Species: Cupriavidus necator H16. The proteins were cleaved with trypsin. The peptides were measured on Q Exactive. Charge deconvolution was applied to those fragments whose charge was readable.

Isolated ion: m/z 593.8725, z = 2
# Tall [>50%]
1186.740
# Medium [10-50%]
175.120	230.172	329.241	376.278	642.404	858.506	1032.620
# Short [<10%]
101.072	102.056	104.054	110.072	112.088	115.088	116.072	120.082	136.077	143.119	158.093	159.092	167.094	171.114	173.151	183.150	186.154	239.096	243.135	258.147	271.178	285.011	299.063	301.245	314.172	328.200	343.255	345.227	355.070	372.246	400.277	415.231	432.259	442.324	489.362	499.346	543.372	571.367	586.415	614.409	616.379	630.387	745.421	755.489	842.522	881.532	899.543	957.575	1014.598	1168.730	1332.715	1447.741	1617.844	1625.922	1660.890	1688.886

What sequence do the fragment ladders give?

The 2+ precursor at m/z 593.8725 corresponds to a neutral mass of 1185.730 Da.

y series, reading in from the C-terminus, initial value water plus a proton (19.018):
y1 175.120: +156.102 = R
y3 345.227: +170.107 = a mass that would fit A + V, or G + L/I
y4 432.259: +87.032 = S
y6 616.379: +184.120 = a mass that would fit A + L/I
y7 745.421: +129.042 = E
y8 858.506: +113.085 = L/I
Difference between MH+ and the last y ion: 328.23 = V with the terminal +229.16

Take a proton (1.007) as the start and read the b series from the N-terminus:
b1 329.241: +328.234 = V with the terminal +229.16
b2 442.324: +113.083 = L/I
b3 571.367: +129.043 = E
b4 642.404: +71.037 = A
b5 755.489: +113.085 = L/I
b6 842.522: +87.033 = S
b7 899.543: +57.021 = G
From the last b ion to the whole peptide (MH+ - H2O): 269.18 = a mass that would fit L/I + R

b 899.543 plus y 175.120 differs from the neutral mass plus two protons by 113.08 = L/I

We match the spectrum to [+229.1629]-VIEALSGIR, calculated mass 1185.728 Da. The steps do not tell L from I, so the letters chosen there are not shown by the ladders.

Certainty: 99%
Fragment annotation:
1186.740  parent
230.172  intact tag
175.120  y1
329.241  b1
858.506  y8
642.404  b4
301.245  a1
571.367  b3
616.379  y6
899.543  b7
158.093  y1-17
755.489  b5
442.324  b2
745.421  y7
112.088  R-17 immonium
881.532  b7-18
842.522  b6
314.172  internal IEA
328.200  y3-17
415.231  y4-17
102.056  E immonium
271.178  y2-17
614.409  a4
258.147  internal LSG
543.372  a3
345.227  y3
432.259  y4